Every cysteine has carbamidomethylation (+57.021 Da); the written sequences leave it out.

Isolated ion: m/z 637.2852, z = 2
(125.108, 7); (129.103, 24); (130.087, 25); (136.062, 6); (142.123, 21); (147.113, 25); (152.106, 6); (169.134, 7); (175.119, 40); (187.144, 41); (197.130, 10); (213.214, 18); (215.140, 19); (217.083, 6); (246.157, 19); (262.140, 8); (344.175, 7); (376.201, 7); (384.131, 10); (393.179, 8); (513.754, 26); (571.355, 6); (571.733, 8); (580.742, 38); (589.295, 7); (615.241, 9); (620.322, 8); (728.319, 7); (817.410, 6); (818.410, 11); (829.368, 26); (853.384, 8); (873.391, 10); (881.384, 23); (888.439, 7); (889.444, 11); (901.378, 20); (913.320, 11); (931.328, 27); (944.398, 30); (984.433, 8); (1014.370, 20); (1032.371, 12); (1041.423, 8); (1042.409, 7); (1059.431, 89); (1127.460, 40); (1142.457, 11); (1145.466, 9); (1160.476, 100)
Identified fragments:
y1: 147.11
y2: 262.14
y3: 393.18
y5: 615.24
y6: 728.32
y7: 829.37
y8: 944.40
y9: 1059.43
y10: 1160.48
y10 2+: 580.74
b2: 215.14
b8: 881.38
b10: 1127.46
y1-H2O: 129.10
y1-NH3: 130.09
y9-H2O: 1041.42
y9-NH3: 1042.41
y10-H2O: 1142.46
y10-H2O 2+: 571.73
b2-H2O: 197.13
a2: 187.14
int TD: 217.08
Sequence: LTDDTIAEMDK + a sodium ion in place of a proton (+21.982 Da) (site open)
Confidence: 90%
Precursor neutral mass: 1272.556 Da

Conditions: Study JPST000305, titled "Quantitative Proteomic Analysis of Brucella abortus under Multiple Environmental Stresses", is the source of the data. Sample from Brucella abortus. Conditions of this sample: strain: 104-M; material: cells. Digestion enzyme: trypsin. Spectra were acquired on Q Exactive.